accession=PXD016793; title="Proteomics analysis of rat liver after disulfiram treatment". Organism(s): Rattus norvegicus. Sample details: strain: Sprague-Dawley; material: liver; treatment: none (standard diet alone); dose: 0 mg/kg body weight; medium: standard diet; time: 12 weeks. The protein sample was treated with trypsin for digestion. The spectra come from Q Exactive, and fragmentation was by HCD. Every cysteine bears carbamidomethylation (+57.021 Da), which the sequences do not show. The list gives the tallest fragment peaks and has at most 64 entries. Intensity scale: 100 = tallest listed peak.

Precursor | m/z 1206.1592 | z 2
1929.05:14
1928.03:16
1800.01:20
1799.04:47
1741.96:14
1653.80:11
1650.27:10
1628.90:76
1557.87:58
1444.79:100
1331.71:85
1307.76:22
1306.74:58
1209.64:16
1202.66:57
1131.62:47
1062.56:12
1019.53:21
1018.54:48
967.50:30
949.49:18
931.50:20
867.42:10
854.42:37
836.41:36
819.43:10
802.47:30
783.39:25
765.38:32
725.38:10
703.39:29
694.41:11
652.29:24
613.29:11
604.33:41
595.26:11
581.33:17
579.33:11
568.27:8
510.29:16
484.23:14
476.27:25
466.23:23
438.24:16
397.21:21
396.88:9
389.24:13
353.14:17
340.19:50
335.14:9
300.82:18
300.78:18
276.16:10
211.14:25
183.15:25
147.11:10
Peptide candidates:
  EGSPLEGLALLEALSEVVQSIEK (prob. 90%)
Mods: none
Chemical formula: C106H179N25O38
Theoretical neutral mass: 2410.2843 Da
Error: +8.1 ppm
Bonds covered: 17 of 22
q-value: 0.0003
Observed mass: 2410.304 Da
Explained peaks:
147.11: y1
183.15: internal PL-CO
211.14: internal PL
276.16: y2
340.19: internal PLE
353.14: b4-H2O
389.24: y3
397.21: internal PLEG
466.23: b5-H2O
476.27: y4
484.23: b5
510.29: internal PLEGL
581.33: internal PLEGLA
595.26: b6-H2O
604.33: y5
613.29: b6
652.29: b7-H2O
703.39: y6
765.38: b8-H2O
783.39: b8
802.47: y7
836.41: b9-H2O
854.42: b9
931.50: y8
949.49: b10-H2O
967.50: b10
1018.54: y9
1062.56: b11-H2O
1131.62: y10
1202.66: y11
1209.64: b12
1331.71: y12
1444.79: y13
1557.87: y14
1628.90: y15
1799.04: y17
1928.03: y18